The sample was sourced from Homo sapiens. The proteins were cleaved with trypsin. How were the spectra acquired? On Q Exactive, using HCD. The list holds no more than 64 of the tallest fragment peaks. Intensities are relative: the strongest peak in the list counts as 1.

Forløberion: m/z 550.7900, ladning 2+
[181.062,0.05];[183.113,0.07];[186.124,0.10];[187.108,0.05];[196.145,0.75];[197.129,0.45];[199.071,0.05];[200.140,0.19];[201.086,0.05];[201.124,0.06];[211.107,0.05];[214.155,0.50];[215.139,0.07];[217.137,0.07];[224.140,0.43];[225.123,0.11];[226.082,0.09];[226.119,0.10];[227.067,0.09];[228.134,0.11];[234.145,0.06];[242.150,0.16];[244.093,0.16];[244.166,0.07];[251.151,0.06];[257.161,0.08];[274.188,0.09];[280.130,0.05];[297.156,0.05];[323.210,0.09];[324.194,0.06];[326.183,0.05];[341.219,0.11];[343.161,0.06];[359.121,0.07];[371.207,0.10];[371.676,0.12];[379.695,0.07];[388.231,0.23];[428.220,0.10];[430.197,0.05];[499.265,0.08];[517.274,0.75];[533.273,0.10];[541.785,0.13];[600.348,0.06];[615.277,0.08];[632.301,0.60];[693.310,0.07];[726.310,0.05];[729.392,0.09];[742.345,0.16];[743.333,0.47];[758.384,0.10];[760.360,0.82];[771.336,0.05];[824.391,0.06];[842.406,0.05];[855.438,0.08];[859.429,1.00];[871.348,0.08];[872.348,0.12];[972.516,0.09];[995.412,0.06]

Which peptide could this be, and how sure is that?
#1 QLVQDENVR (prob. 0.99)

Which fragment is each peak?
859.43 [y7], 760.36 [y6], 517.27 [y4], 632.30 [y5], 214.16 [a2], 743.33 [y6-NH3], 224.14 [b2-H2O], 388.23 [y3], 200.14 [int. VQ-CO], 242.15 [b2], 742.35 [y6-H2O], 244.09 [int. QD], 541.79 [p-H2O++], 371.68 [y6-H2O++], 228.13 [int. VQ], 341.22 [b3], 225.12 [b2-NH3], 371.21 [y3-NH3], 323.21 [b3-H2O], 972.52 [y8], 274.19 [y2], 257.16 [y2-NH3], 499.27 [y4-H2O], 615.28 [y5-NH3], 359.12 [int. DEN], 324.19 [b3-NH3], 343.16 [int. VQD], 842.41 [y7-NH3]

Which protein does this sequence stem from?
Phosphatidylglycerophosphatase and protein-tyrosine phosphatase 1 (PTPMT1, Q8WUK0), residues 58 to 66.